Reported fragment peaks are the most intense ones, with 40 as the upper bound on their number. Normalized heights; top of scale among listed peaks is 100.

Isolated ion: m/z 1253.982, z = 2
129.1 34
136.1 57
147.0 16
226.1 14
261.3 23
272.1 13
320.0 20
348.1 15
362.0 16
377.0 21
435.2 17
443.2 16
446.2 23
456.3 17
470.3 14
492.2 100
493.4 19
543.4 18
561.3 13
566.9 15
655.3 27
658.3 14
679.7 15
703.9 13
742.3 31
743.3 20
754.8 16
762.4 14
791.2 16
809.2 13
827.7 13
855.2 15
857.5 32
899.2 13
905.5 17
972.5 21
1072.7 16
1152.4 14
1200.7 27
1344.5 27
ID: YGSSSNDDSYGSSNNDDSYGSSNK [fairly high, 85%]
Mods: none | Formula: C98H139N29O49 | Monoisotopic mass: 2505.9276 Da | Matched intensity: 48% | Bonds covered: 11 of 23 | Protein: Stress protein DDR48 (DDR48, P18899) | Protein positions: 284-307 | Protein's organism: Saccharomyces cerevisiae | Precursor neutral mass: 2505.949 Da
Peak annotations: 492.2 -> y5; 129.1 -> y1-18; 857.5 -> y8; 742.3 -> y7; 1200.7 -> y11; 655.3 -> y6; 261.3 -> y2; 377.0 -> b4-18; 972.5 -> y9; 493.4 -> y5 M+1; 435.2 -> y4; 147.0 -> y1; 348.1 -> y3; 809.2 -> b8-17; 899.2 -> y17^2+

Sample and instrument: Sampled organism(s): Saccharomyces cerevisiae. Protein cleavage by trypsin. Mass spectrometer: Orbitrap Fusion Lumos. Expect fragment mass errors of up to 0.5 m/z.